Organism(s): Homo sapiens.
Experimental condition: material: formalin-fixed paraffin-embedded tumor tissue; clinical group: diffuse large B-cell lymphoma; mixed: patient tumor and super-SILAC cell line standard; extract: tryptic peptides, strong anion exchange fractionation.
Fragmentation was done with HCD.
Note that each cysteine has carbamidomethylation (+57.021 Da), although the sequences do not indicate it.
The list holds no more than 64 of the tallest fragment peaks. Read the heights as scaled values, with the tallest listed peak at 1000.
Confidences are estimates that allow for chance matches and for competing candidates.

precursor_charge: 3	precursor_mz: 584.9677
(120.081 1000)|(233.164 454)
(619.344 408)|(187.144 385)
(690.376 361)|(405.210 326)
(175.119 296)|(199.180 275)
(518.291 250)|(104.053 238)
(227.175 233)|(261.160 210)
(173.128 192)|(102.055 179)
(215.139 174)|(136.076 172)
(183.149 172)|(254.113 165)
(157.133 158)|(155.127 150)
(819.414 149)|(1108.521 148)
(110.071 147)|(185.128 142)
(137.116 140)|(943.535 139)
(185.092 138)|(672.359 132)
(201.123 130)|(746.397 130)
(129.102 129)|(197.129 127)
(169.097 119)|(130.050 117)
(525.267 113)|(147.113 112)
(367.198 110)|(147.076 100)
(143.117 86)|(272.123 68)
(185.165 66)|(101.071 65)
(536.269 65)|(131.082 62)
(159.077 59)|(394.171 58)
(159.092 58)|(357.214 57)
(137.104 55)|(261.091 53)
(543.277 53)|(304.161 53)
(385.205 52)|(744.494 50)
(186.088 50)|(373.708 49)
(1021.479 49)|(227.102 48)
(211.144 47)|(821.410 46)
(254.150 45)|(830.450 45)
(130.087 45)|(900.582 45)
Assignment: IFPSSISAMEATITER
Match confidence: near certain, 99%
Other possibilities: none found
Formula: C76H125N19O26S
Monoisotopic mass: 1751.8764 Da
Error: +2.8 ppm
Matched intensity: 62%
From protein: ER membrane protein complex subunit 1 (EMC1, Q8N766)
Position in protein: 839-854
Peaks accounted for:
- Imm-F, 120.081
- a2, 233.164
- y5, 619.344
- int. TI-CO, 187.144
- y6, 690.376
- y3, 405.210
- y1, 175.119
- y4, 518.291
- Imm-M, 104.053
- b2, 261.160
- int. SI-CO, 173.128
- Imm-E, 102.055
- int. TI, 215.139
- int. PSS-H2O, 254.113
- y7, 819.414
- y10, 1108.521
- int. PS, 185.092
- y6-H2O, 672.359
- int. SI, 201.123
- int. TI-H2O, 197.129
- int. PSS, 272.123
- int. SA-CO, 131.082
- int. SA, 159.077
- int. ME, 261.091
- int. PSSISA, 543.277
- y2, 304.161
- int. PSSI, 385.205
- y9, 1021.479